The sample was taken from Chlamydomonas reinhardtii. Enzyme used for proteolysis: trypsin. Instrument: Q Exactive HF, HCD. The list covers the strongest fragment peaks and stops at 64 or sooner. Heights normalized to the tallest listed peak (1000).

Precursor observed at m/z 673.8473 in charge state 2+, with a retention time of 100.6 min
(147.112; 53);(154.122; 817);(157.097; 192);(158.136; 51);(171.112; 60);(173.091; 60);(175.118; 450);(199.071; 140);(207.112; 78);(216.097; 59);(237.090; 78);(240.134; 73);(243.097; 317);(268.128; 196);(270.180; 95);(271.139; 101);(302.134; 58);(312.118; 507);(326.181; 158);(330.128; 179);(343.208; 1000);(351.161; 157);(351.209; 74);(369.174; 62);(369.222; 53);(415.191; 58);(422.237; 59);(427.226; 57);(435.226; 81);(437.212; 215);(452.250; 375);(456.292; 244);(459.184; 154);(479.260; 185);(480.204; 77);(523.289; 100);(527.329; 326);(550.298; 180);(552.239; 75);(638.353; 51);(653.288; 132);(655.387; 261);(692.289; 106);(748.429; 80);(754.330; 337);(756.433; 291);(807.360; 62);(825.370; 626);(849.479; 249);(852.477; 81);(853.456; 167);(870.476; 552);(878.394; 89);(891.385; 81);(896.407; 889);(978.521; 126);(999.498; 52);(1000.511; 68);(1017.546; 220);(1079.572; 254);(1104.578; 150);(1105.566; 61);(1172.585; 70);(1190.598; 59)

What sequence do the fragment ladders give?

The precursor ion (m/z 673.8473, charge 2+) has a neutral mass of 1345.680 Da.

y ladder as read from the C-terminus, with water plus a proton (19.018) as the base:
y1 175.118: +156.100 = R
y3 343.208: +168.090 = a gap consistent with A + P
y4 456.292: +113.084 = L/I
y5 527.329: +71.037 = A
y6 655.387: +128.058 = Q
y7 756.433: +101.046 = T
y8 870.476: +114.043 = N
y9 1017.546: +147.070 = F
y10 1104.578: +87.032 = S
From: last y ion; to: whole peptide (MH+); difference: 242.11 = a gap consistent with E + L/I, or N + Q

For the b series, read from the N-terminus and start from a proton (1.007):
b2 243.097: +242.090 = a gap consistent with N + Q
b3 330.128: +87.031 = S
b(n) 692.289: +362.161 = a gap (residues unknown)
b(n) 891.385: +199.096 = a gap consistent with A + Q

Partial sequence: <242.090>SFNTQAL<168.090>R. I and L are not distinguished.

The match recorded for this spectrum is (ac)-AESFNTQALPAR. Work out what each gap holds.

The gap of 242.090 is (ac)-AE, calculated 242.090.
The gap of 168.090 is PA, calculated 168.090.
Whole peptide: calculated 1345.663 Da, measured 1345.680.

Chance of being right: 90%
Peaks accounted for: 343.21 (y3) | 870.48 (y8) | 312.12 (b3-H2O) | 175.12 (y1) | 527.33 (y5) | 243.10 (b2) | 756.43 (y7) | 655.39 (y6) | 456.29 (y4) | 1017.55 (y9) | 330.13 (b3) | 853.46 (y8-NH3) | 326.18 (y3-NH3) | 459.18 (b4-H2O) | 1104.58 (y10) | 692.29 (b6) | 891.39 (b8) | 1000.51 (y9-NH3) | 216.10 (int. NT) | 415.19 (int. NTQA) | 302.13 (a3) | 427.23 (y8-NH3²⁺)